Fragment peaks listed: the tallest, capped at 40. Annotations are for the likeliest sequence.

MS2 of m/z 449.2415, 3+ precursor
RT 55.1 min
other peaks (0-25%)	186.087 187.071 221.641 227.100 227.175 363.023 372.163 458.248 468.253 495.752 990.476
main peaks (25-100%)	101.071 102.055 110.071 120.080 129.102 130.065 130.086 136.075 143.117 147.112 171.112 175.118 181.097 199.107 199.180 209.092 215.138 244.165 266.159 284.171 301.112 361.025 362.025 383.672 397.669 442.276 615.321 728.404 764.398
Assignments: y1 +K at 147.112, y2 +H at 284.171, y6 at 764.398, y8++ +PE at 495.752, b2 +II at 227.175, y1-H2O at 129.102, y1-NH3 at 130.086, y2-H2O at 266.159, a2 at 199.180, Imm-E at 102.055, Imm-H at 110.071, Imm-F at 120.080, Imm-Y at 136.075
Matches: {"IIEPEGYFLHK": 0.99}
Error: -3.8 ppm
Explained intensity: 37%
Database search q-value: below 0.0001
Protein match: Glycoside hydrolase 15-related protein (NITMOv2_4215, A0A0K2GIA9)
Position in protein: 365-375
Neutral mass: 1344.703 Da
Order not fixed by the main ion series: P4-E5, G6-L9

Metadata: The origin of the sample is Nitrospira moscoviensis. The sample: run type: fraction series; strain: M-1; genome: NZ_CP011801.1; material: cells; medium: NOB mineral salts medium with nitrite; setting: membrane bioreactor, steady state; extract: soluble protein fraction, high pH reversed-phase fractionated; fraction: high pH fraction 8. The enzyme used for digestion was trypsin. The peptides were measured on Q Exactive.